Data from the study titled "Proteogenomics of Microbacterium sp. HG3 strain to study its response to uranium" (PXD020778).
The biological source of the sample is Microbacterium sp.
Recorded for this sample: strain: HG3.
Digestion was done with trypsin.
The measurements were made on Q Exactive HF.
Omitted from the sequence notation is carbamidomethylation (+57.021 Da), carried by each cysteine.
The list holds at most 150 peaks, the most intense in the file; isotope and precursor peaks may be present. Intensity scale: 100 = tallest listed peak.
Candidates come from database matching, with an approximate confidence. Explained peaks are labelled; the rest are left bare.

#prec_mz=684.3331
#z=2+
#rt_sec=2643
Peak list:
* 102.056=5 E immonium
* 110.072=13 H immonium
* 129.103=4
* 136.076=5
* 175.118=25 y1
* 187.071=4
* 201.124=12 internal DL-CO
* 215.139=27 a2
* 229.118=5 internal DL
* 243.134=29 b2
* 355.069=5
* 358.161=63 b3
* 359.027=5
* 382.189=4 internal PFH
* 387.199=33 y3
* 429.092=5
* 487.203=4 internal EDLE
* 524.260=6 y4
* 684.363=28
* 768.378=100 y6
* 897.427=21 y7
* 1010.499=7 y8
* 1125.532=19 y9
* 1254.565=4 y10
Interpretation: LEDLEPFHPDR
Estimated confidence: very high, 99%
Modifications: none; Chemical formula: C61H90N16O20; Calculated monoisotopic mass: 1366.6517 Da; Error: -0.1 ppm; Matched intensity: 87%; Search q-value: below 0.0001; Observed mass: 1366.652 Da; Stretches of unproven order: P6-F7, P9-D10